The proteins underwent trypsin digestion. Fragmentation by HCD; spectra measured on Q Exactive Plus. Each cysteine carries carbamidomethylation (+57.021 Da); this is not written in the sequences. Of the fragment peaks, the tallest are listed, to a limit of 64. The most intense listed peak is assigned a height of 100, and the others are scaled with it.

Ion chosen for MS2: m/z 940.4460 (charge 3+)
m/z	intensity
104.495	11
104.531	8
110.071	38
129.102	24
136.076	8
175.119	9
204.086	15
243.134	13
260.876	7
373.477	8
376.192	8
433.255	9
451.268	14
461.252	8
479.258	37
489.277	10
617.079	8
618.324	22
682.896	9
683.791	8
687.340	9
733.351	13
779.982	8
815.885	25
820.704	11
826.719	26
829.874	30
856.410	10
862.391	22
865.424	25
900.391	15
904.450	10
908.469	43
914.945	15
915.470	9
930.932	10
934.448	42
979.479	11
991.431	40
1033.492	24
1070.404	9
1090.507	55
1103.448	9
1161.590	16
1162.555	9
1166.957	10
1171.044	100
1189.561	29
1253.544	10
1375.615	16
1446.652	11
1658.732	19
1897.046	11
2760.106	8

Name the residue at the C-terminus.
Arginine, symbol R.

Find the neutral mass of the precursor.
2818.316 Da, obtained as 3 × (m/z − 1.00728).

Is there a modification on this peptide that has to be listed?
No.

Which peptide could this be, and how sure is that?
ELVHPQAEEKPDAGEVVEEDELSNR
P(correct): 0.99

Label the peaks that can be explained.
mz,ion
175.119,y1 +R
376.192,y3 +SN
489.277,y4 +L
618.324,y5 +E
733.351,y6 +D
862.391,y7 +E
991.431,y8 +E
1090.507,y9 +V
1189.561,y10 +V
1375.615,y12 +GE
1446.652,y13 +A
1658.732,y15 +PD
829.874,y15 2+
1171.044,y21 2+
826.719,y22 3+ +H
243.134,b2 +EL
479.258,b4 +VH
904.450,b8
1033.492,b9 +E
1161.590,b10 +K
687.340,b12 2+ +PD
815.885,b15 2+ +AGE
865.424,b16 2+ +V
914.945,b17 2+ +V
979.479,b18 2+ +E
461.252,b4-H2O
856.410,b16-H2O 2+
451.268,a4
934.448,prec-H2O 3+
110.071,Imm-H